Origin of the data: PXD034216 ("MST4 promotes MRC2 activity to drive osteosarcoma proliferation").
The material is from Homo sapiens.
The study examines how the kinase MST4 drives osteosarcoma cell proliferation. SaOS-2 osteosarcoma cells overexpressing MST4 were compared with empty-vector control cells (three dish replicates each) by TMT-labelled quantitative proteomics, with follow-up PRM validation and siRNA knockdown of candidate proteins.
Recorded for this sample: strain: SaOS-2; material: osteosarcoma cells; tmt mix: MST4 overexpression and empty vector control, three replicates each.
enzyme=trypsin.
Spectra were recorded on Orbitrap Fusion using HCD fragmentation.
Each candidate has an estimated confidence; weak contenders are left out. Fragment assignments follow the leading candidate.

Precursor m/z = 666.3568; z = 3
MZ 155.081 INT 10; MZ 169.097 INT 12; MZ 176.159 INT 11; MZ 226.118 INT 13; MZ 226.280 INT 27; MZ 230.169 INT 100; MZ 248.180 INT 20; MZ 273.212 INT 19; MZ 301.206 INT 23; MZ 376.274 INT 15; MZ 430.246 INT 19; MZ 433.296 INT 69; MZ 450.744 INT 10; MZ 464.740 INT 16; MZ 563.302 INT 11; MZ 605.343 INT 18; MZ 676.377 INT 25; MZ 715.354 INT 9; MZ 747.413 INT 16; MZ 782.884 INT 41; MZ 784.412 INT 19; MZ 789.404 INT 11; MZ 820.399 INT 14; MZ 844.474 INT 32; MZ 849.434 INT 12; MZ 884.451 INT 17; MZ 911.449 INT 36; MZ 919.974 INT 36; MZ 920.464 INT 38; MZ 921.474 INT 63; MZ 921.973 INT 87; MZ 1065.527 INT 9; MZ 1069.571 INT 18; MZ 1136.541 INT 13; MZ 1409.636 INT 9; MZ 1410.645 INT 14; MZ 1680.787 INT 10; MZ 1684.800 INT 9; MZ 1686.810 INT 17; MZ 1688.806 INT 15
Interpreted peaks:
376.274	y(1)
433.296	y(2)
605.343	y(4)
676.377	y(5)
747.413	y(6)
844.474	y(7)
1069.571	y(10)
784.412	y(17)^2
301.206	b(1)
430.246	b(2)
715.354	b(7)
464.740	b(9)^2
782.884	b(17)^2
911.449	b(9)-NH3
1065.527	b(11)-NH3
273.212	a(1)
226.118	internal PGA
230.169	whole tag
Ranking:
- [TMT6plex]-AEGGGGGGRPGAPAAGDGK[TMT6plex]: very strong
Calculated monoisotopic mass: 1996.0492 Da
Mass error: -0.3 ppm
Bond coverage: 10 of 18
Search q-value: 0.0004
Source protein: Heterogeneous nuclear ribonucleoprotein U (HNRNPU, Q00839)
Observed mass: 1996.049 Da